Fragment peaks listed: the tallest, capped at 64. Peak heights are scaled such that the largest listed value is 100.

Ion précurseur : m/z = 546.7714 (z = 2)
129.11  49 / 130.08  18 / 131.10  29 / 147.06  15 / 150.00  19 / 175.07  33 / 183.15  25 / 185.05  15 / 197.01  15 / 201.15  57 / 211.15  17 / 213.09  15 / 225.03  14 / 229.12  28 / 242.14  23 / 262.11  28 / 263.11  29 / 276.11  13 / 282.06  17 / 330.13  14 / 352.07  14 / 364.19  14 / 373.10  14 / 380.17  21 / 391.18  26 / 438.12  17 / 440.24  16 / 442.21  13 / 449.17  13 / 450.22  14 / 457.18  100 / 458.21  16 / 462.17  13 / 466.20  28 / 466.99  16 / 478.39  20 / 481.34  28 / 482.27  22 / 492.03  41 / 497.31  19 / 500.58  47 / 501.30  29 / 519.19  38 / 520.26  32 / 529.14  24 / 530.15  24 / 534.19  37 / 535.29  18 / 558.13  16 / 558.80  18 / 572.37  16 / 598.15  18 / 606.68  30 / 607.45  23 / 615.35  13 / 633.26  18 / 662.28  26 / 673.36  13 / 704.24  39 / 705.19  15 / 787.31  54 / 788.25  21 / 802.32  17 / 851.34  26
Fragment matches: none
Rank 1: no reliable match
Measured neutral mass: 1091.528 Da

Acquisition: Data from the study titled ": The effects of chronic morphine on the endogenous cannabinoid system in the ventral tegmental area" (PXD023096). Sample organism: Rattus norvegicus. Conditions of this sample: strain: Sprague Dawley; material: ventral tegmental area tissue; extract: RIPA lysate, SDS-PAGE in-gel trypsin digest. Measured on Orbitrap Fusion Lumos. Fragment m/z values are accurate only to about 0.5.